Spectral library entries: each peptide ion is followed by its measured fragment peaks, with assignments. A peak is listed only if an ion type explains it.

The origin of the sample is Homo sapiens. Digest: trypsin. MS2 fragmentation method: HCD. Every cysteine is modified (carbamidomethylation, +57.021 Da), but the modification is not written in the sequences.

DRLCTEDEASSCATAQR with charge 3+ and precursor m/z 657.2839
102.055	45	immonium E
175.119	46	y1
217.083	19	internal-ED-28
245.078	27	internal-ED
303.178	21	y2
353.668	22	y6^2
374.214	33	y3
475.263	53	y4
545.250	22	b4
546.300	100	y5
706.328	72	y6
775.346	37	b6
793.365	74	y7
880.394	99	y8
890.373	57	b7
1019.409	76	b8
1090.449	27	b9
How sure: very strong